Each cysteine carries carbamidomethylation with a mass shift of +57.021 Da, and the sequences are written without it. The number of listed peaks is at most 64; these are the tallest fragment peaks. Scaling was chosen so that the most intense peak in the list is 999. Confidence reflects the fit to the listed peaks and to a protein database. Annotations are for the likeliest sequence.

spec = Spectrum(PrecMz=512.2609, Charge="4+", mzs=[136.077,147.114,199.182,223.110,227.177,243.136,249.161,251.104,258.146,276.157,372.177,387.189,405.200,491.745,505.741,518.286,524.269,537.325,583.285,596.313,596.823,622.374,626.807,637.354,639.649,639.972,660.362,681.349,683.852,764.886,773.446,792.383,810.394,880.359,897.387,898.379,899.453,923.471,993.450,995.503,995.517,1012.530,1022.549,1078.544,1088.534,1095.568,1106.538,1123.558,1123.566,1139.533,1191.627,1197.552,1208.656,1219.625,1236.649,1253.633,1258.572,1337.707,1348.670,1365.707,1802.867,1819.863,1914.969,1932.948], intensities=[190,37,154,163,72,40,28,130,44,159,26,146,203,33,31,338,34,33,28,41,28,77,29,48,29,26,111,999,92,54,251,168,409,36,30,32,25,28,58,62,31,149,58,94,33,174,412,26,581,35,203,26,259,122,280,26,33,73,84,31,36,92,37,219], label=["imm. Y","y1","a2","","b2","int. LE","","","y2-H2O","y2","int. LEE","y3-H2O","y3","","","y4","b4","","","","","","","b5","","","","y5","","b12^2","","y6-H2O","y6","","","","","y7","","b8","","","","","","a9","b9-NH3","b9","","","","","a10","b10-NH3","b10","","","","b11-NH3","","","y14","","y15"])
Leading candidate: IICHLKDDQLEYLEEK, high
Formula: C90H144N22O30S
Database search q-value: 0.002
Protein match: Heat shock protein 90 (HSP-90, Q8I8Z4)
Precursor neutral mass: 2045.014 Da
Order taken from the database: C3-H4, K6-D8

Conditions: Species: Diplonema papillatum. Proteins were cut into peptides with trypsin. MS used: LTQ Orbitrap Elite. The software merged each recognised isotope cluster into one peak at charge 1.